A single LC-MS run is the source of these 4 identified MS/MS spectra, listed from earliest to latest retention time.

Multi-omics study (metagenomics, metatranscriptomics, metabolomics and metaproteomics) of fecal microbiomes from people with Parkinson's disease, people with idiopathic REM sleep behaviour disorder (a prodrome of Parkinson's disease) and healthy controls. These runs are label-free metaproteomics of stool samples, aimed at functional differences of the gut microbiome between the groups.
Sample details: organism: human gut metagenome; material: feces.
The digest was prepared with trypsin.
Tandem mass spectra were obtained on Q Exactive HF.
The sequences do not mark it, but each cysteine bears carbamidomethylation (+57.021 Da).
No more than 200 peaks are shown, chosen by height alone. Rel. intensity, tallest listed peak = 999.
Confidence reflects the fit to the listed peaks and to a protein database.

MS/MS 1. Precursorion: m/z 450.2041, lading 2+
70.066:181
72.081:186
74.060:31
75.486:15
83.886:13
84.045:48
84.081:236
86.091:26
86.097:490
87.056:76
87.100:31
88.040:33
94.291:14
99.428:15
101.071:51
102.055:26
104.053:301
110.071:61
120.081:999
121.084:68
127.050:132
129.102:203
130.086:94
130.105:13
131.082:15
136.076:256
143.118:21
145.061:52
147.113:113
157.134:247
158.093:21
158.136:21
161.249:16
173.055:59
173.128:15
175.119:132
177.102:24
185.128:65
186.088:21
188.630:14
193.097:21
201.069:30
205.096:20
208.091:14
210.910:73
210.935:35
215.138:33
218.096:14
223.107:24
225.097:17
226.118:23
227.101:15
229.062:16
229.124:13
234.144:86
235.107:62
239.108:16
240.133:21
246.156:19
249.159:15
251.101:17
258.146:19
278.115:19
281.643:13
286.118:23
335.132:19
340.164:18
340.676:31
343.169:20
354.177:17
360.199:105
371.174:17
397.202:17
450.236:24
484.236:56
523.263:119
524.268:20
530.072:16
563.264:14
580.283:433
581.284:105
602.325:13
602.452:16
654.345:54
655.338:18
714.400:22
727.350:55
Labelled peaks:
- y1 +R, 175.119
- y2 +A, 246.156
- y3 +N, 360.199
- y4 +Y, 523.263
- y5 +G, 580.283
- y6 +F, 727.350
- b2 +GD, 173.055
- y1-NH3, 158.093
- y3-NH3, 343.169
- a2, 145.061
- GYN internal, 335.132
- imm N, 87.056
- imm D, 88.040
- imm F, 120.081
- imm Y, 136.076
- imm F 13C, 121.084
- y4 13C, 524.268
- y5 13C, 581.284
Top candidate: GDFGYNAR 99%
Modifications: none; Elemental formula: C39H54N12O13; Residues whose order the peaks leave open: G1-D2

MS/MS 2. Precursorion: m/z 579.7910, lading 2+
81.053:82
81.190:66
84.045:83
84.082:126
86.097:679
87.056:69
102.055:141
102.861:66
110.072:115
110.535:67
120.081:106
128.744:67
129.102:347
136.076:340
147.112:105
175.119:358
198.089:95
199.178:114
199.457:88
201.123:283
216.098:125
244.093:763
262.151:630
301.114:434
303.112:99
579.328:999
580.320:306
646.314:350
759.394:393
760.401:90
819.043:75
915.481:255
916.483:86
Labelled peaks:
- y1 +R, 175.119
- y2 +S, 262.151
- y6, 646.314
- y7 +L, 759.394
- y9 +GV, 915.481
- b2 +NE, 244.093
- b3 +G, 301.114
- a1, 87.056
- a2, 216.098
- imm E-H2O, 84.045
- imm L/I, 86.097
- imm E, 102.055
- y7 13C, 760.401
- y9 13C, 916.483
Top candidate: NEGVLATPDSR 99%
Modifications: none; Elemental formula: C47H79N15O19; Residues whose order the peaks leave open: N1-E2, A6-D9

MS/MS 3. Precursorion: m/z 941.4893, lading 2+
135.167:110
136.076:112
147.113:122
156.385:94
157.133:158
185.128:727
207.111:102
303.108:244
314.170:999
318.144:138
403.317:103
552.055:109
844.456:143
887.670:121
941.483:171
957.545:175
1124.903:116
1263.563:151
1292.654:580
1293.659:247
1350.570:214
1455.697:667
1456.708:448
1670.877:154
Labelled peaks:
- y1 +K, 147.113
- y8, 844.456
- y9 +I, 957.545
- y12 +GYD, 1292.654
- b2 +LA, 185.128
- b3 +E, 314.170
- a2, 157.133
- p(2+), 941.483
- imm Y, 136.076
- y12 13C, 1293.659
Top candidate: LAEIYGYDISRPATNAK 90%
Modifications: none; Elemental formula: C84H132N22O27; Residues whose order the peaks leave open: L1-A2, I4-Y5, G6-D8, S10-A16

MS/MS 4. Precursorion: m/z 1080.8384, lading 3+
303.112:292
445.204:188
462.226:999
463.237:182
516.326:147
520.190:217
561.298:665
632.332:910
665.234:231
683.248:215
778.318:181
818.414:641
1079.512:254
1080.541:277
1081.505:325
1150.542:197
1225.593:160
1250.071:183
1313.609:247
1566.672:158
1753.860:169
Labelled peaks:
- y4, 462.226
- y5 +V, 561.298
- y6 +A, 632.332
- y7 +W, 818.414
- y10 +ANF, 1150.542
- y11 +Y, 1313.609
- b5, 520.190
- b6 +Y, 683.248
- y4-NH3, 445.204
- b6-H2O, 665.234
- b7-H2O, 778.318
Top candidate: TTSDDYITNEVTAITNTSYANFWAVNNSK 90%
Modifications: none; Elemental formula: C141H210N36O52; Residues whose order the peaks leave open: T1-D5, I7-S18, A20-F22, N26-K29